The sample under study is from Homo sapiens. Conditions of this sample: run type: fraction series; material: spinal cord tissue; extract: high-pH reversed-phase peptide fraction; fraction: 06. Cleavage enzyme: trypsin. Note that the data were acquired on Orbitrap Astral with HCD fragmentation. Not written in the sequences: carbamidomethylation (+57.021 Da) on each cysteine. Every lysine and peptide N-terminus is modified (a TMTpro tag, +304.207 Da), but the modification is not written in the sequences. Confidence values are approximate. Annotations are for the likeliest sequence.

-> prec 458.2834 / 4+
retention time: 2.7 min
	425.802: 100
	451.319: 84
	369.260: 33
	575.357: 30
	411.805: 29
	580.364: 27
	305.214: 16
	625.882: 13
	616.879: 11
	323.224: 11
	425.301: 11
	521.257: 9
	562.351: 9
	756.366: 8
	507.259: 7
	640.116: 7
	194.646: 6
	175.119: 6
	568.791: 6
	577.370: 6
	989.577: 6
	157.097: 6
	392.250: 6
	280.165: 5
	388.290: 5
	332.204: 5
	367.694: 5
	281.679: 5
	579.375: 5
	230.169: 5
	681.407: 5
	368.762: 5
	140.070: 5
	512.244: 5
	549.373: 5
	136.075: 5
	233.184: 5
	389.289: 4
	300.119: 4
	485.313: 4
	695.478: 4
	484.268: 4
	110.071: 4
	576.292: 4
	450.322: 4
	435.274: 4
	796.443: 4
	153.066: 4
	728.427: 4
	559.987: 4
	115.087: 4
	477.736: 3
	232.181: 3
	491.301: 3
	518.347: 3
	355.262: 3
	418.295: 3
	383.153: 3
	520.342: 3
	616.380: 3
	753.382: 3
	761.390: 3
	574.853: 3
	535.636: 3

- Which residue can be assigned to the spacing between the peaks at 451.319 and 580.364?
  Taking the difference yields 129.045, in agreement with glutamate (E), residue mass 129.043.

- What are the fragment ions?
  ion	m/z
y1+	451.319
y2+	580.364
y3+	681.407
y4+	796.443
b1++	369.260
b2++	425.802
b5++	575.357
b6++	625.882
y2-H2O+	562.351
y2-H2O++	281.679
y3-H2O++	332.204
b6-H2O++	616.879
internal-PSD	300.119
whole tag	305.214

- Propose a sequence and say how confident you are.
  - KLPSDTEK: 99%